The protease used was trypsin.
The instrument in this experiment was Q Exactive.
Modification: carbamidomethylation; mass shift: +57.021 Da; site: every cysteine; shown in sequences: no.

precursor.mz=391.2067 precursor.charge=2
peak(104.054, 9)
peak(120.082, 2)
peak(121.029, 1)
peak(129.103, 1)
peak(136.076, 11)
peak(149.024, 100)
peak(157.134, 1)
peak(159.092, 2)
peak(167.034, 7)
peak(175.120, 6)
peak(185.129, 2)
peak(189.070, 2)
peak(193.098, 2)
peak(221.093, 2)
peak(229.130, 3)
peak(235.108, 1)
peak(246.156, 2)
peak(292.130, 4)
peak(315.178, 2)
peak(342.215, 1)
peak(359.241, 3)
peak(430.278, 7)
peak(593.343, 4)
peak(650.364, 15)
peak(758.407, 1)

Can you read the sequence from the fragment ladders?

The 2+ precursor ion, m/z 391.2067, has neutral mass 780.399 Da.

Stepping through the y ions from the C-terminus, beginning from water plus a proton (19.018):
y1 175.120: +156.102 = R
y2 246.156: +71.036 = A
y3 359.241: +113.085 = L/I
y4 430.278: +71.037 = A
y5 593.343: +163.065 = Y
y6 650.364: +57.021 = G
Interval from the last y ion to the full peptide (MH+): 131.04 = M

So the match is MGYALAR, and its mass works out to 780.395 Da. The ladders do not distinguish L from I.

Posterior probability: 99%
Ion assignments:
| m/z | ion |
|---|---|
| 104.054 | immonium M |
| 136.076 | immonium Y |
| 175.120 | y(1) |
| 189.070 | b(2) |
| 229.130 | y(2)-NH3 |
| 246.156 | y(2) |
| 292.130 | GYA internal |
| 342.215 | y(3)-NH3 |
| 359.241 | y(3) |
| 430.278 | y(4) |
| 593.343 | y(5) |
| 650.364 | y(6) |